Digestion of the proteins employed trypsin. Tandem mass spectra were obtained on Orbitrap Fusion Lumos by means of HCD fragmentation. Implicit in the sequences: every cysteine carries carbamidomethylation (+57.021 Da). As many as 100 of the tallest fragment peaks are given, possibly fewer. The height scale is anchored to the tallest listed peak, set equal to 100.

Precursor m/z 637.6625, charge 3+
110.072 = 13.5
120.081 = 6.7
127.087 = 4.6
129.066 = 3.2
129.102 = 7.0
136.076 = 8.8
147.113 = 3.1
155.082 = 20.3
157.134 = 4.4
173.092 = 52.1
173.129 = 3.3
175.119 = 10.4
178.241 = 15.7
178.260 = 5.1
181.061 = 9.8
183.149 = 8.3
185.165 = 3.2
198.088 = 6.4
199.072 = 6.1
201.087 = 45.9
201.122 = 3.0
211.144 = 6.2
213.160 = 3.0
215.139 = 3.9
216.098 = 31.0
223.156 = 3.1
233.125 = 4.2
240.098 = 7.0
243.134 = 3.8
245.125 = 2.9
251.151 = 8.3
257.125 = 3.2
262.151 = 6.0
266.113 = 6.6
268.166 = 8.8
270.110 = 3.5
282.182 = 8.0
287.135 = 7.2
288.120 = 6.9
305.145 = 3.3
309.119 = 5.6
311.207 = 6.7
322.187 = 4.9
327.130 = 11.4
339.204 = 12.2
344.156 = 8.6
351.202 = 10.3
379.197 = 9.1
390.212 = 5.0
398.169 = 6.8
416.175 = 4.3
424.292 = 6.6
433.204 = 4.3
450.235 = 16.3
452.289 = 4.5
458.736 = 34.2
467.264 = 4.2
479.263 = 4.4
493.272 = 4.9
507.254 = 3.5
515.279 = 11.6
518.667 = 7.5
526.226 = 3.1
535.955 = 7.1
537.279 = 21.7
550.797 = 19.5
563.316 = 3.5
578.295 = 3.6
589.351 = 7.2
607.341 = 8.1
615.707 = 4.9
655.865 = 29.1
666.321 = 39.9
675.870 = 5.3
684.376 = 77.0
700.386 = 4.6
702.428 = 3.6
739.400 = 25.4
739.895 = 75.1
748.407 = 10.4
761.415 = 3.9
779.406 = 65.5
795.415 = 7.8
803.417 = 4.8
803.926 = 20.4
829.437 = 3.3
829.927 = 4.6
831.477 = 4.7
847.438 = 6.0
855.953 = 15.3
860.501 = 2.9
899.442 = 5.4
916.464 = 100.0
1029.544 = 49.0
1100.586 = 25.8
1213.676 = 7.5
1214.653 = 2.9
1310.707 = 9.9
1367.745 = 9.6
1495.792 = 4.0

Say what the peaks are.
175.119  y1 +R
262.151  y2 +S
390.212  y3 +Q
537.279  y4 +F
666.321  y5 +E
779.406  y6 +L
916.464  y7 +H
458.736  y7^2
1029.544  y8 +I
515.279  y8^2
1100.586  y9 +A
550.797  y9^2
1213.676  y10 +L
607.341  y10^2
655.865  y11^2 +P
1367.745  y12 +G
684.376  y12^2
1495.792  y13 +Q
748.407  y13^2
855.953  y15^2 +SQ
201.087  b2 +AE
288.120  b3 +S
416.175  b4 +Q
245.125  y2-NH3
899.442  y7-NH3
739.400  y13-H2O^2
739.895  y13-NH3^2
803.926  y14-NH3^2
847.438  y15-NH3^2
270.110  b3-H2O
398.169  b4-H2O
526.226  b5-H2O
173.092  a2
127.087  internal GP-CO
155.082  internal GP
183.149  internal PL-CO
198.088  internal SQ-H2O
211.144  internal PL
215.139  internal LE-CO
216.098  internal SQ
223.156  internal IH-CO
243.134  internal LE
251.151  internal IH
257.125  internal QQ
268.166  internal GPL
282.182  internal PLA
322.187  internal AIH
339.204  internal GPLA
344.156  internal SQQ
110.072  imm. H
120.081  imm. F

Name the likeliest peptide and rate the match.
AESQQGPLAIHLEFQSR, probability 99%

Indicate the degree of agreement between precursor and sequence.
Theoretical m/z 637.6622; mass error +0.5 ppm.

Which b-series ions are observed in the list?
b2, b3 and b4.